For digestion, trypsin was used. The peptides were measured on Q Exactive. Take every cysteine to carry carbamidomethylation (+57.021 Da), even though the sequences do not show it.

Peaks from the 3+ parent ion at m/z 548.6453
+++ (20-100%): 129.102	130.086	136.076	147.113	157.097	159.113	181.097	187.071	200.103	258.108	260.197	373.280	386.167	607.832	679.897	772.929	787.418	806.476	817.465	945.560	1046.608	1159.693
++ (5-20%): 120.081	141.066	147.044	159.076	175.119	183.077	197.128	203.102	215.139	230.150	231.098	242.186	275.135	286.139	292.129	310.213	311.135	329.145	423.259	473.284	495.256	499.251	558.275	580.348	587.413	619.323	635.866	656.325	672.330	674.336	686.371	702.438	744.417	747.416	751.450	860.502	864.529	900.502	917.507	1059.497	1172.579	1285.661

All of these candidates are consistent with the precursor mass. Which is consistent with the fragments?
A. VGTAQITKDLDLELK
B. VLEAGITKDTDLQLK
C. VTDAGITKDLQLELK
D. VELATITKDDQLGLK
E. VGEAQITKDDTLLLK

Best fit: E
Looking at matched b and y ions, we get 5 for A, 3 for B, 3 for C, 4 for D and 16 for E.

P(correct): 99%
Peak annotations: 129.102 = a2 | 130.086 = y1-NH3 | 147.113 = y1 | 157.097 = b2 | 159.076 = internal-GE-CO | 187.071 = internal-GE | 197.128 = internal-IT-H2O | 200.103 = internal-AQ | 215.139 = internal-IT | 230.150 = internal-TK | 242.186 = y2-H2O | 258.108 = internal-GEA | 260.197 = y2 | 286.139 = b3 | 311.135 = internal-EAQ-H2O | 329.145 = internal-EAQ | 373.280 = y3 | 386.167 = internal-GEAQ | 473.284 = y8++ | 580.348 = y10++ | 587.413 = y5 | 635.866 = y11-NH3++ | 679.897 = y12++ | 702.438 = y6 | 744.417 = y13++ | 772.929 = y14++ | 817.465 = y7 | 945.560 = y8 | 1046.608 = y9 | 1159.693 = y10